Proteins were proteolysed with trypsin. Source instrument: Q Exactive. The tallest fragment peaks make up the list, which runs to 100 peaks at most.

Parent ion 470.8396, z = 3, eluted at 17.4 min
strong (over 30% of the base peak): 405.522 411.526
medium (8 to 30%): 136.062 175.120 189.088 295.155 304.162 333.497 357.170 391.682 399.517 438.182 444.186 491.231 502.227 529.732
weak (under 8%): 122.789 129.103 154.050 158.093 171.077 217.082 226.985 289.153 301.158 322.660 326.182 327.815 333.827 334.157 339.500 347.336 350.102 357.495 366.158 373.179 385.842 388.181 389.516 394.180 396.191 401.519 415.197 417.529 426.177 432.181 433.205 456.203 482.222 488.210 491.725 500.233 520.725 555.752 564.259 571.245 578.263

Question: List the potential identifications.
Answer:
#1 SEDRRS[Phospho]S[Phospho]EER [good]

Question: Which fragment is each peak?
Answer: 438.18 precursor-H3PO4^3, 175.12 y1, 304.16 y2, 357.17 b6-H3PO4^2, 189.09 a2, 502.23 y4-H3PO4, 322.66 b5^2, 217.08 b2, 488.21 b4, 158.09 y1-NH3, 415.20 y3-H2O, 433.21 y3

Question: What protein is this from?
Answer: Putative RNA-binding protein Luc7-like 2 (LUC7L2, Q9Y383), residues 378 to 387.